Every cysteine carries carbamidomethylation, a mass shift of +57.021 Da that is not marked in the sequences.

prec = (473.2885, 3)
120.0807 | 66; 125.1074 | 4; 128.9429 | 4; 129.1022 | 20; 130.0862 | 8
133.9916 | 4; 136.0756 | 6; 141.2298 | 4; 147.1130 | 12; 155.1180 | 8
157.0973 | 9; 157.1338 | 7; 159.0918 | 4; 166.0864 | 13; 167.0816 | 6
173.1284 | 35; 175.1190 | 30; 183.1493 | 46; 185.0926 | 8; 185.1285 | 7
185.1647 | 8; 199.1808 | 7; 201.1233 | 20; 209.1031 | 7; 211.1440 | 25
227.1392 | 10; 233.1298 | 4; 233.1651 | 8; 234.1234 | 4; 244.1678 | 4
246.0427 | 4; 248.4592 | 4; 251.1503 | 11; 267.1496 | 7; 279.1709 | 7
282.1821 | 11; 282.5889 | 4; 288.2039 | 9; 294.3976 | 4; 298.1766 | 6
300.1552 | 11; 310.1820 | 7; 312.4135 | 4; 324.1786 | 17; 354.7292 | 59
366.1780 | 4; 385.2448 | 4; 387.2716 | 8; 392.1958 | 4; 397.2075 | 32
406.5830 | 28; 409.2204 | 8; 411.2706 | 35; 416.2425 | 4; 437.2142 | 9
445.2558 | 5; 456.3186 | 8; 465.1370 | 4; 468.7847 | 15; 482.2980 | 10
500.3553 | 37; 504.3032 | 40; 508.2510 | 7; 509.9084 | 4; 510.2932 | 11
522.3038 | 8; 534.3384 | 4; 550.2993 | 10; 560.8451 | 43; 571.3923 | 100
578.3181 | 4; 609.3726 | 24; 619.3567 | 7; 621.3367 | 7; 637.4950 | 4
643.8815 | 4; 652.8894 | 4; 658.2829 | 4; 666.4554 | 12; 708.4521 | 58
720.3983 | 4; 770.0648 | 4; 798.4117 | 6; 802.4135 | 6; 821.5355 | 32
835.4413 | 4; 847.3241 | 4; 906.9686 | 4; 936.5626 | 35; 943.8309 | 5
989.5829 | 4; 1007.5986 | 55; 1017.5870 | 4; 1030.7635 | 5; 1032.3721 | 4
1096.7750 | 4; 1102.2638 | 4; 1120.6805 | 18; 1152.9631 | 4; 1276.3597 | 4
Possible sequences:
1. LSPLADLHALVLR, 99%
Modifications: none; Theoretical neutral mass: 1416.8453 Da; Backbone bonds with an ion: 12 of 12; Protein match: Hemoglobin subunit mu (HBM, Q6B0K9)
Fragment annotation:
* 157.10 = internal SP-28
* 157.13 = internal LA-28
* 167.08 = internal SP-18
* 173.13 = a(2)
* 175.12 = y(1)
* 183.15 = internal PL-28
* 185.09 = internal SP
* 185.13 = internal LA
* 201.12 = b(2)
* 209.10 = internal HA
* 211.14 = internal PL
* 251.15 = internal LH
* 282.18 = internal PLA
* 288.20 = y(2)
* 298.18 = b(3)
* 300.16 = internal LAD
* 354.73 = y(6)^2
* 366.18 = internal DLH
* 387.27 = y(3)
* 397.21 = internal PLAD
* 406.58 = y(11)^3
* 411.27 = y(7)^2
* 437.21 = internal ADLH
* 468.78 = y(8)^2
* 482.30 = b(5)
* 500.36 = y(4)
* 504.30 = y(9)^2
* 510.29 = internal PLADL
* 560.85 = y(10)^2
* 571.39 = y(5)
* 609.37 = y(11)^2
* 643.88 = y(12)-18^2
* 652.89 = y(12)^2
* 708.45 = y(6)
* 821.54 = y(7)
* 936.56 = y(8)
* 989.58 = y(9)-18
* 1007.60 = y(9)
* 1120.68 = y(10)

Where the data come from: Sample organism: Homo sapiens. Sample details: clinical group: histologically normal; time: fetal; material: gut; extract: basic reversed-phase peptide fractionation; method: basic reversed-phase fractionation, LTQ Orbitrap Elite; fraction: 03. Fragmentation used: HCD.